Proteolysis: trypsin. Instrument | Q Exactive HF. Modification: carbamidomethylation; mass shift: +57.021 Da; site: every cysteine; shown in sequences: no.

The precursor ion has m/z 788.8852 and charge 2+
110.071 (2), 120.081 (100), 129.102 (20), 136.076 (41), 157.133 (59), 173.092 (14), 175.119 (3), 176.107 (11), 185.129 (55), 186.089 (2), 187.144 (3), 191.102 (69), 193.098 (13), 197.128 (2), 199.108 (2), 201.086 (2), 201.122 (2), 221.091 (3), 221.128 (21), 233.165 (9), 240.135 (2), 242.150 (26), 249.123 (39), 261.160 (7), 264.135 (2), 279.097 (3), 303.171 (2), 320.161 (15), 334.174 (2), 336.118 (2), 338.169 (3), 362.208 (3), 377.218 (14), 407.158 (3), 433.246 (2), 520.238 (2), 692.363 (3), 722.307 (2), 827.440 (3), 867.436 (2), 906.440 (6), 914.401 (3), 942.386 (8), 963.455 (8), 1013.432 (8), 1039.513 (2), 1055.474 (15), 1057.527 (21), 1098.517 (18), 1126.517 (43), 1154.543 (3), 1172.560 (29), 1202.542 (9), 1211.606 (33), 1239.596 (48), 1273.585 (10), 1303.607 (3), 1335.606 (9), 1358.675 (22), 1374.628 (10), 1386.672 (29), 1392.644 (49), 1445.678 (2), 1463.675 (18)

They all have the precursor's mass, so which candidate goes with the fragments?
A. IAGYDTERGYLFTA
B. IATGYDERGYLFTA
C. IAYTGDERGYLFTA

A, that is, IAGYDTERGYLFTA.

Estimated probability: 0.99
What each peak is:
ion	m/z
y2	191.102
y3	338.169
y7	827.440
y9	1057.527
y10	1172.560
y11	1335.606
y12	1392.644
y13	1463.675
b2	185.129
b3	242.150
b5	520.238
b8	906.440
b9	963.455
b10	1126.517
b11	1239.596
b12	1386.672
y2-18	173.092
y3-18	320.161
y4-18	433.246
y9-18	1039.513
y10-18	1154.543
y12-18	1374.628
y13-18	1445.678
a2	157.133
a10	1098.517
a11	1211.606
a12	1358.675
int. GY-28	193.098
int. GY	221.091
int. FT-28	221.128
int. LF-28	233.165
int. FT	249.123
int. LF	261.160
int. YD	279.097
int. GYL	334.174
int. GYD	336.118
int. LFT	362.208
int. AGYD	407.158
immonium F	120.081
immonium Y	136.076